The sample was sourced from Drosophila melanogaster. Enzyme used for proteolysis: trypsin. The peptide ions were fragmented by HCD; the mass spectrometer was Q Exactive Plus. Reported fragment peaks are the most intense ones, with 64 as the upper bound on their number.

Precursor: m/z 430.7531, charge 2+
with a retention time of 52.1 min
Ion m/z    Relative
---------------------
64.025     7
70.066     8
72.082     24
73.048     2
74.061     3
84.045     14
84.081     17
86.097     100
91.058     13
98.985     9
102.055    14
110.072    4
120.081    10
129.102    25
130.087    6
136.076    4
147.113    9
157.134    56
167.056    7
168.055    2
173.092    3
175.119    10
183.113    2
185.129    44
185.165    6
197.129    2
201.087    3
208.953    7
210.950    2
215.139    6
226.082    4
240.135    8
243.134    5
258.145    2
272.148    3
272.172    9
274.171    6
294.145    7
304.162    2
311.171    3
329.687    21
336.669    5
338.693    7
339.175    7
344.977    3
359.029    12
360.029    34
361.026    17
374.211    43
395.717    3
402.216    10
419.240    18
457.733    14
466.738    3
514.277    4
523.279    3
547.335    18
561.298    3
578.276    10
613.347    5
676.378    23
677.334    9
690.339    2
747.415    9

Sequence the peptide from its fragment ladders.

A precursor at m/z 430.7531 with charge 2+ means a neutral mass of 859.492 Da.

From a start of water plus a proton (19.018), the y ions read from the C-terminal end:
y1 175.119: +156.101 = R
y2 272.172: +97.053 = P
y3 419.240: +147.068 = F
y4 547.335: +128.095 = K
y5 676.378: +129.043 = E
y6 747.415: +71.037 = A
Delta mass, final y ion to intact peptide (MH+): 113.08 = L/I

The peptide assignment is LAEKFPR, for which the calculated mass is 859.492 Da. The ladders do not distinguish L from I.

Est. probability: 99%
Fragment assignments: 175.119 (y1 +R) | 272.172 (y2 +P) | 419.240 (y3 +F) | 547.335 (y4 +K) | 274.171 (y4²⁺) | 676.378 (y5 +E) | 338.693 (y5²⁺) | 747.415 (y6 +A) | 374.211 (y6²⁺) | 185.129 (b2 +LA) | 402.216 (y3-NH3) | 329.687 (y5-H2O²⁺) | 157.134 (a2) | 173.092 (internal-AE-CO) | 201.087 (internal-AE) | 240.135 (internal-EK-H2O) | 258.145 (internal-EK) | 70.066 (immonium P) | 84.045 (immonium E-H2O) | 84.081 (immonium K-NH3) | 86.097 (immonium L/I) | 102.055 (immonium E) | 120.081 (immonium F)